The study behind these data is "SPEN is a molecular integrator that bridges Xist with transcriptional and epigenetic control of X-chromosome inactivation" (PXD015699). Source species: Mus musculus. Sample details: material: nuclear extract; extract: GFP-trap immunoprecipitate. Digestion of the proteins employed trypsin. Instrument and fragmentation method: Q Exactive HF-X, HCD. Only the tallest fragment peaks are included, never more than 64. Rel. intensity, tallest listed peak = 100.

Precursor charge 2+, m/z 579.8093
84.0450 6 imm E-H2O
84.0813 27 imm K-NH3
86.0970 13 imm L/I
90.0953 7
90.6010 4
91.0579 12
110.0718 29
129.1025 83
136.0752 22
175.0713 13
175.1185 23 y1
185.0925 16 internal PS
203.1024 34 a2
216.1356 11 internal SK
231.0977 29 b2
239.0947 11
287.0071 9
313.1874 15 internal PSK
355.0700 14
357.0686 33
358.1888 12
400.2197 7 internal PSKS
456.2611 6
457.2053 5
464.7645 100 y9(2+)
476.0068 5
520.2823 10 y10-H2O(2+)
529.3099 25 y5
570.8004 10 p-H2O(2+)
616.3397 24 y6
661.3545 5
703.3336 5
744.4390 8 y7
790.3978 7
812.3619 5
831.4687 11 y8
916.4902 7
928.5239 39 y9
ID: TEPSKSPGSLR
Est. probability: 99%
Other candidates: none
Modifications: none | Calculated monoisotopic mass: 1157.6041 Da | Precursor error: -0.0 ppm | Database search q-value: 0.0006 | Protein: Transcription factor 20 (Tcf20, Q9EPQ8) | Location: 725-735 | Taxon: Mus musculus | Order not fixed by the main ion series: T1-E2, P7-L10